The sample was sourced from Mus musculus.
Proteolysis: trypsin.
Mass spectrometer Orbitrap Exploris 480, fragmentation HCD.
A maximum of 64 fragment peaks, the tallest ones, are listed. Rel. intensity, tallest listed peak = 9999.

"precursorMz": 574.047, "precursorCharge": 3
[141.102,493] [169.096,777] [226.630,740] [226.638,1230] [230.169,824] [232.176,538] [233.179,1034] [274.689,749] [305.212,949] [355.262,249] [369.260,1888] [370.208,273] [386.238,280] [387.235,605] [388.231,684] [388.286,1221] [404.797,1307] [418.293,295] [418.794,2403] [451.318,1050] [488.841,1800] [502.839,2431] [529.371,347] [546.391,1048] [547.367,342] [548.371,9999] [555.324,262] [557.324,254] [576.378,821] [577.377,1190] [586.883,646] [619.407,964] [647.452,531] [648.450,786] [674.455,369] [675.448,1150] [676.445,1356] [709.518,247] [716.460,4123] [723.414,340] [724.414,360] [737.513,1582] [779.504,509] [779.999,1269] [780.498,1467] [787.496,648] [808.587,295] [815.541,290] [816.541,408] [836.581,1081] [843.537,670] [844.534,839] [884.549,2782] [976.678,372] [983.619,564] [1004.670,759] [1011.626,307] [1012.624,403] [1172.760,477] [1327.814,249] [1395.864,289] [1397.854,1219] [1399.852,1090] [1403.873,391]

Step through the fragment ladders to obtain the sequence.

The neutral mass of the precursor (m/z 574.047, 3+) is 1719.119 Da.

y ions, from the C-terminus, starting at water plus a proton (19.018):
y1 451.318: +432.300 = K(+304.21)
y2 548.371: +97.053 = P
y3 619.407: +71.036 = A
y4 716.460: +97.053 = P
y5 787.496: +71.036 = A
y6 884.549: +97.053 = P
y7 983.619: +99.070 = V
The last y ion falls 736.51 short of MH+, which corresponds to K(+304.21) with the terminal +304.21

b series (read from the N-terminus; start 1.007, a proton):
b1 737.513: +736.506 = K(+304.21) with the terminal +304.21
b2 836.581: +99.068 = V
b4 1004.670: +168.089 = perhaps A + P (order unknown)
b6 1172.760: +168.090 = perhaps A + P (order unknown)
From the last b ion up to MH+ less water: 529.36 = perhaps K(+304.21) + P (order unknown)

Calculated mass 1719.123 Da; matched peptide [TMTpro]-K[TMTpro]VPAPAPK[TMTpro].

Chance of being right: 99%
Fragment ions: 451.318 = y1+, 548.371 = y2+, 274.689 = y2++, 619.407 = y3+, 716.460 = y4+, 787.496 = y5+, 884.549 = y6+, 983.619 = y7+, 737.513 = b1+, 369.260 = b1++, 836.581 = b2+, 418.794 = b2++, 1004.670 = b4+, 502.839 = b4++, 1172.760 = b6+, 586.883 = b6++, 709.518 = a1+, 808.587 = a2+, 976.678 = a4+, 141.102 = internal-PA-CO, 169.096 = internal-PA, 305.212 = intact tag